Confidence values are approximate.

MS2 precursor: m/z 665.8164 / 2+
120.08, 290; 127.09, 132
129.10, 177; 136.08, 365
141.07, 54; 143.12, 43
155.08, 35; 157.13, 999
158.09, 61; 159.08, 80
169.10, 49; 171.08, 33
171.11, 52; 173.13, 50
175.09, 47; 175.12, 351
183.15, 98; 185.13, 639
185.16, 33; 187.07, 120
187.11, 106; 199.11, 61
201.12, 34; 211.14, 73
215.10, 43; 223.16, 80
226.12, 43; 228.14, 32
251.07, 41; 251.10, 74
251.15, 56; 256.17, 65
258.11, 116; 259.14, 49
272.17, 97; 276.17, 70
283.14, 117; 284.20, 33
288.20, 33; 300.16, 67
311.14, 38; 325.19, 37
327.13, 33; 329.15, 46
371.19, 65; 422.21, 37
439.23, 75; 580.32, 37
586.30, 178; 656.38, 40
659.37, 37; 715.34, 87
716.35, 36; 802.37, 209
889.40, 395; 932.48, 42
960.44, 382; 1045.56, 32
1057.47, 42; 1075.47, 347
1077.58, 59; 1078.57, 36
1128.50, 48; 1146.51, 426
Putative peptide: ALADASSEFYTR
Reliability: secure
PTMs: none; Precursor mass error: -1.4 ppm; Share of listed intensity explained: 74%; Bond coverage: 10 of 11; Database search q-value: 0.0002; Protein: Poly [ADP-ribose] polymerase (PTSG_06626, F2UFI8); Position in protein: 362-373; Protein's organism: Salpingoeca rosetta; Measured neutral mass: 1329.618 Da
What each peak is: 175.12: y1; 276.17: y2; 439.23: y3; 586.30: y4; 715.34: y5; 802.37: y6; 889.40: y7; 960.44: y8; 1075.47: y9; 1146.51: y10; 185.13: b2; 256.17: b3; 371.19: b4; 158.09: y1-NH3; 259.14: y2-NH3; 422.21: y3-NH3; 1057.47: y9-H2O; 1128.50: y10-H2O; 157.13: a2; 141.07: int. AS-H2O; 159.08: int. AS; 187.07: int. AD; 258.11: int. ADA; 283.14: int. FY-CO; 300.16: int. LAD; 311.14: int. FY; 120.08: Imm-F; 136.08: Imm-Y

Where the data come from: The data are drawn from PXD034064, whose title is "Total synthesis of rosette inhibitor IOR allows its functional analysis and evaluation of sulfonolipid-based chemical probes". Protease for the digest: trypsin.